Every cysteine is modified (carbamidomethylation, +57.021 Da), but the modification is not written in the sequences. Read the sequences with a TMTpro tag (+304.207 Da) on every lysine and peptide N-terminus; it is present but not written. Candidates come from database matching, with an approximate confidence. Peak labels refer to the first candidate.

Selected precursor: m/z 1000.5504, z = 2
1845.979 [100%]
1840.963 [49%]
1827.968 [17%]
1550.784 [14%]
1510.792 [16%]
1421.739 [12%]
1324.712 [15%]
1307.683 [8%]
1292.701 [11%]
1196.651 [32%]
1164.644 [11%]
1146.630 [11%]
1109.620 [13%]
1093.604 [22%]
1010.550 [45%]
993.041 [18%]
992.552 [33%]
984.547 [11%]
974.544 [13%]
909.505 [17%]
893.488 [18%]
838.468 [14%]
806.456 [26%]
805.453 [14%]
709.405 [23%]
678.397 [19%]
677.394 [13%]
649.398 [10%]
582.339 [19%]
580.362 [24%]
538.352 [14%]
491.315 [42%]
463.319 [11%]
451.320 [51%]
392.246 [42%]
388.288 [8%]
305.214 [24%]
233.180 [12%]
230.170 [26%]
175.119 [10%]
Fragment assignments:
451.320 → y_1
580.362 → y_2
709.405 → y_3
392.246 → b_1
491.315 → b_2
677.394 → b_3
805.453 → b_4
463.319 → a_2
649.398 → a_3
305.214 → whole tag
Peptide: SVWQSVTAQEEK
How sure: 99%
PTMs: only the fixed ones
Calculated monoisotopic mass: 1999.0872 Da
Precursor error: -0.5 ppm
Protein: ATP synthase subunit b (ATP5PB, A0A9F2KV11)
Residues: 224-235
Observed mass: 1999.086 Da

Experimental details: Taxonomy: Python bivittatus. Experimental condition: material: heart ventricle tissue; mixed: pooled feeding timepoints (TMT multiplex). Proteins were subjected to digestion with trypsin. MS used: Q Exactive HF-X. The peak lists were processed by MaxQuant, which moves fragments of known charge to their 1+ m/z.